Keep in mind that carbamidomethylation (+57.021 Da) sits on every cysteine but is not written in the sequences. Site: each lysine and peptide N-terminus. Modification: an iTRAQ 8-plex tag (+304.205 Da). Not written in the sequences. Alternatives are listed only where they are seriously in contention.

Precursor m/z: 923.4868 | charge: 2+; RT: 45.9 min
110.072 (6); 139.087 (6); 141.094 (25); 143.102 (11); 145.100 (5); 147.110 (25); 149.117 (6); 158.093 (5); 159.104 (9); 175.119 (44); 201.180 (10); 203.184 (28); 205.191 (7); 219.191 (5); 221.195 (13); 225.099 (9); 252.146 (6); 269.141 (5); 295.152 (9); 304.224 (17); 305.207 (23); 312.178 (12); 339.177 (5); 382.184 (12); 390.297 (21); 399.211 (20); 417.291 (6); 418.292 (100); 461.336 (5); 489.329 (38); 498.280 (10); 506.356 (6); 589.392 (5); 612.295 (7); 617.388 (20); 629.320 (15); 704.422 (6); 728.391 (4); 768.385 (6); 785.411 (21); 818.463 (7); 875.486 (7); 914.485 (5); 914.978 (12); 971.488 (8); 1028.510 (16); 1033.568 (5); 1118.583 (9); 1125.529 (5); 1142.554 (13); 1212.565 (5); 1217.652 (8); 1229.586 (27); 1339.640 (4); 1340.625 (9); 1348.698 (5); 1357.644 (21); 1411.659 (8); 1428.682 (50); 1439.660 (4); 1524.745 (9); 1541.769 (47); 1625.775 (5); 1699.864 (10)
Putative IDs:
1. LAQSNGWGVMVSHR: 99%
Modifications: only the fixed ones; Chemical formula: C73[13C]7H128N25[15N]O22S; Monoisotopic mass: 1844.9622 Da; Mass error: -1.7 ppm; Bond coverage: 13 of 13; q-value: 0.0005; Precursor neutral mass: 1844.959 Da; Residues the ladder does not order: none
Peak identities:
175.119  y1
312.178  y2
399.211  y3
498.280  y4
629.320  y5
728.391  y6
785.411  y7
971.488  y8
1028.510  y9
1142.554  y10
1229.586  y11
1357.644  y12
1428.682  y13
418.292  b1
489.329  b2
617.388  b3
704.422  b4
818.463  b5
875.486  b6
1118.583  b8
1217.652  b9
1348.698  b10
158.093  y1-NH3
295.152  y2-NH3
382.184  y3-NH3
612.295  y5-NH3
768.385  y7-NH3
1125.529  y10-NH3
1212.565  y11-NH3
1339.640  y12-H2O
1340.625  y12-NH3
1411.659  y13-NH3
390.297  a1
461.336  a2
589.392  a3
914.485  precursor-H2O^2
914.978  precursor-NH3^2
225.099  int. SH
110.072  Imm-H

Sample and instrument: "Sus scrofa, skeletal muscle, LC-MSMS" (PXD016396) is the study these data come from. Sampled organism(s): Sus scrofa domesticus. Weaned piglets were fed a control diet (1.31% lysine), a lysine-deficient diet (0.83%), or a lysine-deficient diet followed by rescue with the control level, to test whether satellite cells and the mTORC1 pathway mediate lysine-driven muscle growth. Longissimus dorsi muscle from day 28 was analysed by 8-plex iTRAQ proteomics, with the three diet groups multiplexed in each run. The sample: run type: fraction series; strain: Duroc x Landrace x Large White crossbred; material: longissimus dorsi skeletal muscle; multiplexed diets: control (1.31% lysine), lysine deficiency (0.83% lysine), lysine rescue, pooled reference; fraction: 14. Peptides were generated by digestion with trypsin. Instrument: Orbitrap Fusion; fragmentation: HCD.